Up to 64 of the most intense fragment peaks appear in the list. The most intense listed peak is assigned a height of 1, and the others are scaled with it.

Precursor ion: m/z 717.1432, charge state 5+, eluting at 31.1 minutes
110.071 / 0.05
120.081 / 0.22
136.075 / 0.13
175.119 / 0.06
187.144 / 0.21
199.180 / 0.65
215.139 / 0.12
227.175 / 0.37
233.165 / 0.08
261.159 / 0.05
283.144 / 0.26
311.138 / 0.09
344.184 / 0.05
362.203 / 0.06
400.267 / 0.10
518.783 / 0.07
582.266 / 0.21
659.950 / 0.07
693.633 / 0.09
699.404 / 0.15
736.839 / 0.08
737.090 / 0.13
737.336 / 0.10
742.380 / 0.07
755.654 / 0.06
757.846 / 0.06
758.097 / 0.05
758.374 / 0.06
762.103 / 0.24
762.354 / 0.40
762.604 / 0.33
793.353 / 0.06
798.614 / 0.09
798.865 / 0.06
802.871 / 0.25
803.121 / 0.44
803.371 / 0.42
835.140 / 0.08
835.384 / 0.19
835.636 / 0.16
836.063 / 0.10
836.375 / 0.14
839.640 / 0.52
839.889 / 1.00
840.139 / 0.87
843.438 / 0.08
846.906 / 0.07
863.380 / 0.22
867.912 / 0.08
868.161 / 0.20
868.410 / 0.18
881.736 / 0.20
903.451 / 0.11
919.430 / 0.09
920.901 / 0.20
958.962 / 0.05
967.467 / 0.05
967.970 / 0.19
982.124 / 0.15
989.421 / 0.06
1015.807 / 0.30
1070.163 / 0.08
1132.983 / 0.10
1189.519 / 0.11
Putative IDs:
* ILFYTGMIHKIGETHDGSTTTDWMEQERER: almost certain, 99%
Calculated monoisotopic mass: 3580.6715 Da | Taxon: Akkermansia muciniphila | Neutral mass: 3580.680 Da | Order taken from the database: G6-M7, G12-E13, G17-D22, W23-E29
What each peak is: H immonium 110.071, F immonium 120.081, Y immonium 136.075, y1 175.119, a2 199.180, b2 227.175, y8 2+ 582.266, y16 3+ 659.950, y17 3+ 693.633, y19 3+ 755.654, y20 3+ 793.353, y21 3+ 836.063, y14 2+ 863.380, y22 3+ 881.736, y23 3+ 919.430, y15 2+ 920.901, y25 3+ 982.124, y16 2+ 989.421, y26 3+ 1015.807, y27 3+ 1070.163, y19 2+ 1132.983, y20 2+ 1189.519

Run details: The sample derives from Akkermansia muciniphila ATCC BAA-835. Sample conditions: strain: MucT (ATCC BAA-835); material: cells; medium: basal medium; treatment: vehicle control; time: 21 h. Proteolysis: trypsin. Peptides were fragmented with HCD and the spectra were recorded on Orbitrap Exploris 480.